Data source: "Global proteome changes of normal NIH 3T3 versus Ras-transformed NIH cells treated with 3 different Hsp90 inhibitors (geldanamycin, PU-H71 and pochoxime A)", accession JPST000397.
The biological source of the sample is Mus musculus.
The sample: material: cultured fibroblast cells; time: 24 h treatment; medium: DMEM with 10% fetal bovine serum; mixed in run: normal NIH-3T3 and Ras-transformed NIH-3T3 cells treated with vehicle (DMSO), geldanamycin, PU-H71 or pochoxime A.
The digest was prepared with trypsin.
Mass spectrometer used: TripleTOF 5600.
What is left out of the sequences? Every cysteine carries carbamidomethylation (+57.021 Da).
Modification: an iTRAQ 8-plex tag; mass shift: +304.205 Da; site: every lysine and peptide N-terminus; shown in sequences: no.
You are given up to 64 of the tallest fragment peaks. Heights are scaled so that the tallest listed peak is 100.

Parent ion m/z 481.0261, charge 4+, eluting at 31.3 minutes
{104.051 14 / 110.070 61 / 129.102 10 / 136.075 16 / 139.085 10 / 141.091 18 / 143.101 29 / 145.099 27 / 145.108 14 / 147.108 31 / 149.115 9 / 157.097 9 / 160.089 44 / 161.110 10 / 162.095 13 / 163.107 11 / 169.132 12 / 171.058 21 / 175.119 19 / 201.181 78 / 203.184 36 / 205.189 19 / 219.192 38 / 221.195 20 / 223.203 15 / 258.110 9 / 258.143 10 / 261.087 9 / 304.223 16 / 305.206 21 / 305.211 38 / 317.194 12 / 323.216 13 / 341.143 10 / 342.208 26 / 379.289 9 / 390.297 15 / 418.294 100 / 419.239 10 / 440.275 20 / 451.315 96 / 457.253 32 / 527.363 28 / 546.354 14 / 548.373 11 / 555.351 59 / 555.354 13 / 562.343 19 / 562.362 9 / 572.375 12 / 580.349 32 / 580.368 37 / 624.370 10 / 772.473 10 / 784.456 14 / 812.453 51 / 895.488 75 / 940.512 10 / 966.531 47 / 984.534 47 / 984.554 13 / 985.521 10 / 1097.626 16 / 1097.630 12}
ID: IHQETALLMEK (high, 99%)
Modifications: only the fixed ones
Formula: C71[13C]14H145N21[15N]2O24S
Calculated monoisotopic mass: 1920.0964 Da
Explained intensity: 44%
Bond coverage: 8 of 10
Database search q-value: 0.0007
Protein match: Ubiquitin carboxyl-terminal hydrolase 8 (Usp8, Q80U87)
Species: Mus musculus
Neutral mass: 1920.075 Da
Order taken from the database: L8-E10
Explained peaks: 418.294 (b1+) | 451.315 (y1+) | 895.488 (b5-H2O+) | 110.070 (immonium H) | 812.453 (b4+) | 966.531 (b6-H2O+) | 984.534 (b6+) | 305.211 (cleaved tag) | 457.253 (b5++) | 527.363 (a2+) | 342.208 (b3++) | 562.343 (y2-H2O+) | 1097.626 (b7+) | 390.297 (a1+) | 104.051 (immonium M) | 784.456 (a4+) | 555.354 (b2+) | 261.087 (ME internal)